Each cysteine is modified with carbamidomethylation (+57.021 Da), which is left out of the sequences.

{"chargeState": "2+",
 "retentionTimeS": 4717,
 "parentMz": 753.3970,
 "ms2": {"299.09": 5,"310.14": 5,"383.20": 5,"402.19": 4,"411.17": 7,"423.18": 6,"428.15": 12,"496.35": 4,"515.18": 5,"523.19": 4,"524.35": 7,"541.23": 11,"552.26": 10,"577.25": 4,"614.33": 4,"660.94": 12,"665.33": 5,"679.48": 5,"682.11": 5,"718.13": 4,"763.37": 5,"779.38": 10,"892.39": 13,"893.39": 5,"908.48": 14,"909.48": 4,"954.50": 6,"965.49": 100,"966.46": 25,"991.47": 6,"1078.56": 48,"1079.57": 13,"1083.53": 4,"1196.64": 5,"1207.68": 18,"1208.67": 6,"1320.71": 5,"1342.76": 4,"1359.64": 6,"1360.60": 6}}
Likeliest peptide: ANLEIGENLELYK
Reliability: 99%
Alternatives: none in contention
PTMs: none | Formula: C67H108N16O23 | Error: +1.4 ppm | Matched intensity: 84% | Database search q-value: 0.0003 | Residues whose order the peaks leave open: A1-N2
Matched peaks:
310.14,y(2)
423.18,y(3)
552.26,y(4)
665.33,y(5)
779.38,y(6)
908.48,y(7)
965.49,y(8)
1078.56,y(9)
1207.68,y(10)
1320.71,y(11)
660.94,y(11)++
299.09,b(3)
428.15,b(4)
541.23,b(5)
954.50,b(9)
1083.53,b(10)
1196.64,b(11)
1359.64,b(12)
411.17,b(4)-NH3
523.19,b(5)-H2O
524.35,b(5)-NH3
1342.76,b(12)-NH3
909.48,y(7) isotope
966.46,y(8) isotope
1079.57,y(9) isotope
1208.67,y(10) isotope
1360.60,b(12) isotope

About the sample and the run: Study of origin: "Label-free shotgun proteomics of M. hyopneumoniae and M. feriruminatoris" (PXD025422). Organisms in this study: Mesomycoplasma hyopneumoniae 232 and Mycoplasma feriruminatoris. Digestion protease: trypsin. The mass spectrometer used was LTQ Orbitrap Velos, with CID as the fragmentation method. Fragment tolerance: 0.5 m/z.